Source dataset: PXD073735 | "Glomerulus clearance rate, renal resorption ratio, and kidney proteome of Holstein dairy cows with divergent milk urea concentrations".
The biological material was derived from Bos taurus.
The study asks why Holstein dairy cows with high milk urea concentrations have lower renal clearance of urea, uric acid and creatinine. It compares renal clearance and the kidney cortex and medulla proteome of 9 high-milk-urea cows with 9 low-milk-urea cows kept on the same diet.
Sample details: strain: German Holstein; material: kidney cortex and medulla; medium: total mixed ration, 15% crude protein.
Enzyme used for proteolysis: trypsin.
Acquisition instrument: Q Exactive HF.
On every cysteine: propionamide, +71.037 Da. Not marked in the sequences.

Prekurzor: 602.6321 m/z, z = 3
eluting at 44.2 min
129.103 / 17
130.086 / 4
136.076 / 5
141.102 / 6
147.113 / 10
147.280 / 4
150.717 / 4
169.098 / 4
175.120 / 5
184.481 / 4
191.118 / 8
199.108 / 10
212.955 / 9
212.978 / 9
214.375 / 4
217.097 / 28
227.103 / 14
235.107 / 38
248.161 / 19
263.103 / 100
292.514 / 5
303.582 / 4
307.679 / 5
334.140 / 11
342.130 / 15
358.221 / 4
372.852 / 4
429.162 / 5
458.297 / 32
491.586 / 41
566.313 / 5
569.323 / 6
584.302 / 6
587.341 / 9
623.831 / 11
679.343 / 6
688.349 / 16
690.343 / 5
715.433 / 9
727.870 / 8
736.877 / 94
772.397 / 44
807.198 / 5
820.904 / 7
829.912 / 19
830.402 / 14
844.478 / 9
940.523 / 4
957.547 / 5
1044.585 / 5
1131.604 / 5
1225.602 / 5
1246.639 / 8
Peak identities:
y1-H2O 129.103
y1-NH3 130.086
internal AP-CO 141.102
y1 147.113
internal AP 169.098
internal PE-CO 199.108
internal PE 227.103
a2 235.107
y2 248.161
b2 263.103
b3 334.140
internal PED 342.130
y6++ 358.221
internal PEDS 429.162
y4 458.297
y13+++ 491.586
y10++ 566.313
y5-H2O 569.323
y5 587.341
y11++ 623.831
y12-H2O++ 679.343
y12++ 688.349
y6 715.433
y13-H2O++ 727.870
y13++ 736.877
y14++ 772.397
y15-H2O++ 820.904
y15++ 829.912
b15++ 830.402
y7 844.478
y8-NH3 940.523
y9 1044.585
y11 1246.639
Sequences that fit:
1. FDAPEDSSLEKEPLTK (confidence 99%)
Modified residues: none; Chemical formula: C79H124N18O30; Calculated mass: 1804.8731 Da; Mass error: +0.8 ppm; Explained intensity: 82%; Backbone bonds with an ion: 13 of 15; Source protein: Succinate dehydrogenase assembly factor 4, mitochondrial (SDHAF4, A0ABI0NRD0); Residues: 109-124; Protein's organism: Bos taurus; Observed mass: 1804.874 Da; Order not fixed by the main ion series: S8-L9, P13-L14